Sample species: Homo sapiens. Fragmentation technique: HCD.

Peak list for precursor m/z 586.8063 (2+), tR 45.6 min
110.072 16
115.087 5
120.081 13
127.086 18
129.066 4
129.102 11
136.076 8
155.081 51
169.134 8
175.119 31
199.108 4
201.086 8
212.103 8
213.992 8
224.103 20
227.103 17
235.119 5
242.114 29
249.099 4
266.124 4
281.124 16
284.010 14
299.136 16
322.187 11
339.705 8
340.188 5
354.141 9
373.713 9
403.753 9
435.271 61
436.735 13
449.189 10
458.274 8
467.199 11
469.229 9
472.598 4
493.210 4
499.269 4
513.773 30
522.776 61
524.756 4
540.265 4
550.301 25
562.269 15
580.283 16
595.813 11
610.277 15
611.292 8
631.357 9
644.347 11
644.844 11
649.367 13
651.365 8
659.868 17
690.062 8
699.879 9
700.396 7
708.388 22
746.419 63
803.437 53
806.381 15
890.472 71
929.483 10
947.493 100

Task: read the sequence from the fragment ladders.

Neutral mass 1171.598 Da (precursor m/z 586.8063, 2+).

y series (read from the C-terminus; start 19.018, water plus a proton):
y1 175.119: +156.101 = R
y2 322.187: +147.068 = F
y3 435.271: +113.084 = L/I
y4 550.301: +115.030 = D
y5 649.367: +99.066 = V
y6 746.419: +97.052 = P
y7 803.437: +57.018 = G
y8 890.472: +87.035 = S
y9 947.493: +57.021 = G
The last y ion falls 225.11 short of MH+, which corresponds to perhaps P + Q (order unknown)

The steps fix <gap 225.11>GSGPVDLFR, where a mass stands for residues that they leave open. Mass does not tell L from I, so L stands for either.

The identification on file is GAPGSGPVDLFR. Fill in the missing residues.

GAP accounts for the 225.11 gap (calc. 225.111).
The whole peptide comes to 1171.599 Da, against 1171.598 measured.

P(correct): 0.99
What each peak is: 175.119 -> y1, 322.187 -> y2, 435.271 -> y3, 550.301 -> y4, 649.367 -> y5, 746.419 -> y6, 373.713 -> y6++, 803.437 -> y7, 890.472 -> y8, 947.493 -> y9, 522.776 -> y10++, 129.066 -> b2, 631.357 -> y5-H2O, 436.735 -> y8-H2O++, 929.483 -> y9-H2O, 513.773 -> y10-H2O++, 127.086 -> internal PG-CO, 155.081 -> internal PG, 224.103 -> internal PGS-H2O, 242.114 -> internal PGS, 299.136 -> internal PGSG, 120.081 -> imm. F